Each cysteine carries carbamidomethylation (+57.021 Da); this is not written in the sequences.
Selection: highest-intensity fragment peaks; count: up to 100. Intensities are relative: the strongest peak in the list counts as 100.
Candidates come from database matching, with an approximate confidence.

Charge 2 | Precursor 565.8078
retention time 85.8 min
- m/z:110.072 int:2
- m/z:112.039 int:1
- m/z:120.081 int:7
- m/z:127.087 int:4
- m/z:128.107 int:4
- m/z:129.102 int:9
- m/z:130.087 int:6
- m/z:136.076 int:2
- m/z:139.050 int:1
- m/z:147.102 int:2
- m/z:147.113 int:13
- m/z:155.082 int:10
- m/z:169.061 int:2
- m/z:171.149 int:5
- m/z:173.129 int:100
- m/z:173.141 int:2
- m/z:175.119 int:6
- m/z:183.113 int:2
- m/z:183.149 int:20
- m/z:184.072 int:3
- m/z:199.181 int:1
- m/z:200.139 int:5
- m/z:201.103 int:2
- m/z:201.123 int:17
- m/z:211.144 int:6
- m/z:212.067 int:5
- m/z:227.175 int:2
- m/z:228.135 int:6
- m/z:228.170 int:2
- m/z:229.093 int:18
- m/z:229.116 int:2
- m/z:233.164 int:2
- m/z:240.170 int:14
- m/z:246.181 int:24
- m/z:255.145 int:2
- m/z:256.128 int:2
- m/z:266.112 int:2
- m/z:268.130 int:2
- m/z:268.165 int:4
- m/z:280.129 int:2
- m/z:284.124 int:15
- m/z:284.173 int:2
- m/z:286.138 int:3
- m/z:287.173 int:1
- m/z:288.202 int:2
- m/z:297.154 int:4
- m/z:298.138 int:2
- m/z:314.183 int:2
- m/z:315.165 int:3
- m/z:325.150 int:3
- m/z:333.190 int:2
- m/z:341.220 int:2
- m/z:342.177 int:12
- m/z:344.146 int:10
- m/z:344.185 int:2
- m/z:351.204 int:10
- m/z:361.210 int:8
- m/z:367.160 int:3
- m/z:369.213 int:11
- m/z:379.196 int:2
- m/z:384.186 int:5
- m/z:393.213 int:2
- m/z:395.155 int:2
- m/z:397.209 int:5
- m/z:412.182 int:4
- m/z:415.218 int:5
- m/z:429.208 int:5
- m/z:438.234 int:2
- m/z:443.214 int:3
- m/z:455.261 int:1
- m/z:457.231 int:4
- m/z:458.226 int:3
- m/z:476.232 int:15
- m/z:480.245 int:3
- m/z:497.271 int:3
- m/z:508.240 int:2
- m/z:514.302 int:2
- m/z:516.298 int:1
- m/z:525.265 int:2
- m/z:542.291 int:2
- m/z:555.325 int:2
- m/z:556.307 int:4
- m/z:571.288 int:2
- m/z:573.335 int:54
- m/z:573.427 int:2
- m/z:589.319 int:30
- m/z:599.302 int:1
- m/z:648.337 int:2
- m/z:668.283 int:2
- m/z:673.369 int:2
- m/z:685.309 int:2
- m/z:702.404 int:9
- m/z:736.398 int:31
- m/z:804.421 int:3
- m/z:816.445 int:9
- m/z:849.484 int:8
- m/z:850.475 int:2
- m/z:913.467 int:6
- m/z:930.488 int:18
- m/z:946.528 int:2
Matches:
- SLNNIIDDVK | 99%
Molecular formula: C48H83N13O18
Theoretical neutral mass: 1129.5979 Da
Mass error: +2.8 ppm
Source protein: Dynein gamma chain, flagellar outer arm (ODA2, Q39575)
Protein's organism: Chlamydomonas reinhardtii
Explained peaks: y1-H2O+ (129.102), y1-NH3+ (130.087), y1+ (147.113), a2+ (173.129), b2-H2O+ (183.113), II-CO internal (199.181), LN-CO internal (200.139), b2+ (201.123), II internal (227.175), LN internal (228.135), y2-H2O+ (228.170), NN internal (229.093), ID internal (229.116), y2+ (246.181), a3+ (287.173), b3-H2O+ (297.154), b3-NH3+ (298.138), b3+ (315.165), NII internal (341.220), LNN internal (342.177), IDD internal (344.146), y3-NH3+ (344.185), y3+ (361.210), b4-NH3+ (412.182), b4+ (429.208), IDDV internal (443.214), LNNI internal (455.261), y8-NH3++ (457.231), y4-H2O+ (458.226), y4+ (476.232), b5-NH3+ (525.265), b5+ (542.291), y5+ (589.319), y6+ (702.404), y7+ (816.445), y8-NH3+ (913.467), y8+ (930.488)

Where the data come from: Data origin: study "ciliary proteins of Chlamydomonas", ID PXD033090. The sample material stems from Chlamydomonas reinhardtii. Digested with trypsin. The peptide ions were fragmented by HCD; the mass spectrometer was Q Exactive HF.